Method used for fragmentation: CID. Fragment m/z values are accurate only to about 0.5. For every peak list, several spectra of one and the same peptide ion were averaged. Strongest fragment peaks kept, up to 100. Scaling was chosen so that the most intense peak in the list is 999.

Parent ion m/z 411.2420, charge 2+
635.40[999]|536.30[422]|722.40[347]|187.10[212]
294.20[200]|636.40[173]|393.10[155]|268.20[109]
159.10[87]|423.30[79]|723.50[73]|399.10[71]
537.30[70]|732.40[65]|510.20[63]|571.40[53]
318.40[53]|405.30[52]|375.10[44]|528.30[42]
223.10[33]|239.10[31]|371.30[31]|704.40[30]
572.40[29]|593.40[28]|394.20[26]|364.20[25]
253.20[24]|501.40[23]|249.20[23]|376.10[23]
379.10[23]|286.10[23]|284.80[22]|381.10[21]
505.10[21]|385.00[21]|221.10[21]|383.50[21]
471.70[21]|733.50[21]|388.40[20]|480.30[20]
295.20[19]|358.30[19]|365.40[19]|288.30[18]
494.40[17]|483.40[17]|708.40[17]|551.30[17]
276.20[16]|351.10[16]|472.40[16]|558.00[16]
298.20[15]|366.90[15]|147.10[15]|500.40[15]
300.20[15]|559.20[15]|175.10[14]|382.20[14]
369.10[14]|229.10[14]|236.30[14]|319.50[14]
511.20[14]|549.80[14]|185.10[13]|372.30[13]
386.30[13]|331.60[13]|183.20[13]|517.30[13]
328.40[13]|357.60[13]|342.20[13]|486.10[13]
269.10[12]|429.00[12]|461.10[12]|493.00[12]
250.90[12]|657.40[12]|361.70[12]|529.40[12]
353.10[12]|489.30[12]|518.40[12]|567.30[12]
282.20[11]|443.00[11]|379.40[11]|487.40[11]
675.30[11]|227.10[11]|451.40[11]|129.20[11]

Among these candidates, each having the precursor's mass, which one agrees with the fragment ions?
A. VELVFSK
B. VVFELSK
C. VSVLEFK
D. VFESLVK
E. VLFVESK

Candidate C. The counts of b and y ions that match are 9 for A, 5 for B, 14 for C, 6 for D and 4 for E.

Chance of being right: 0.99
Assignments:
a2 159.10
b2 187.10
b3-18 268.20
b3 286.10
y2 294.20
a4 371.30
y3-18 405.30
y3 423.30
b5-18 510.20
b5-18 13C 511.20
b5 528.30
b5 13C 529.40
y4 536.30
y4 13C 537.30
y5 635.40
y5 13C 636.40
y6-18 704.40
y6 722.40
y6 13C 723.50